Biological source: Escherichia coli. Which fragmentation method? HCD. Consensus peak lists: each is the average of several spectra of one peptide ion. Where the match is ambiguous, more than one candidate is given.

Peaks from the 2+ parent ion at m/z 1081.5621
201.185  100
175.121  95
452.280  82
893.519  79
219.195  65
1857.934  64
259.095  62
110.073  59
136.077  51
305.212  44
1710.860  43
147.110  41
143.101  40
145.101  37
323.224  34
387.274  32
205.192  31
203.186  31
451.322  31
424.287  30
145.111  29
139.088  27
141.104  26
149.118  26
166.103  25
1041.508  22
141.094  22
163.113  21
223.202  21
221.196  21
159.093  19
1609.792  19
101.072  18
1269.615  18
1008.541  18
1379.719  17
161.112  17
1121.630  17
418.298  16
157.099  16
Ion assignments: 175.121 y1, 387.274 y3, 893.519 y7, 1008.541 y8, 1121.630 y9, 1379.719 y11, 1609.792 y13, 1710.860 y14, 452.280 b1, 1041.508 b6, 1269.615 b8, 424.287 a1, 136.077 Y immonium, 305.212 whole tag
Proposed sequence: [iTRAQ8plex]-FTTEEEIDYTIELVR
Conf.: near certain, 99%
Modifications: an iTRAQ 8-plex tag on the N-terminus; Backbone bonds with an ion: 8 of 14; Order not shown by the fragments: T3-E4, Y9-E12, L13-V14